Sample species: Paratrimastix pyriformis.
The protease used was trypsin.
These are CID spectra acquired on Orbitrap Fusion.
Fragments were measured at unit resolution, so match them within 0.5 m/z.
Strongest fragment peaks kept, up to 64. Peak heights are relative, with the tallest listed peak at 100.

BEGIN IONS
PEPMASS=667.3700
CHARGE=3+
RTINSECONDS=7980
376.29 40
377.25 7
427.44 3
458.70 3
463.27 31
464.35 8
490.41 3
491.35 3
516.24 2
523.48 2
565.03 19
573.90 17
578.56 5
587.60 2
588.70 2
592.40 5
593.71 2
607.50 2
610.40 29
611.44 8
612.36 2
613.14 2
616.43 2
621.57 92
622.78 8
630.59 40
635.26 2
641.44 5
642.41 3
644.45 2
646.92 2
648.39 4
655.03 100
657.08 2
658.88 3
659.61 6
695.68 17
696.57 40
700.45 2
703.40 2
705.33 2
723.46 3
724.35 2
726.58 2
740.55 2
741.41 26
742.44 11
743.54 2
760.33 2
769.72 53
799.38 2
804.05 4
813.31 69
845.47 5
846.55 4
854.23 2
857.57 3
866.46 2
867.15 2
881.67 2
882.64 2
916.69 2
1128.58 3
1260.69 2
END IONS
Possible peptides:
1. (+229.16)-FNTPGVAETIMFSK(+229.16), 0.99
Modified residues: a TMT 6/10/11-plex tag on the N-terminus and a TMT 6/10/11-plex tag on K14 | Precursor error: +1.4 ppm | Protein: Ribosome production factor 1 (PAPYR_6219, A0ABQ8UI52) | Protein positions: 333-346 | Observed mass: 1999.088 Da | Cleavage: one end was not made by the enzyme | Stretches of unproven order: N2-V6
Fragment annotation: b10-H2O^2 = 621.57; b13^2 = 813.31; b12^2 = 769.72; b10^2 = 630.59; y1 = 376.29; y2 = 463.27; y3 = 610.40; y4 = 741.41; b9-H2O^2 = 565.03; b11^2 or y11-H2O^2 = 695.68; b9^2 = 573.90; y4 13C = 742.44; y3 13C = 611.44; y2 13C = 464.35; b1 = 377.25; b6 = 845.47; y8^2 = 578.56; b6 13C = 846.55; y4-H2O = 723.46; b7^2 = 458.70; b9-H2O = 1128.58; b8^2 = 523.48; y4-H2O 13C = 724.35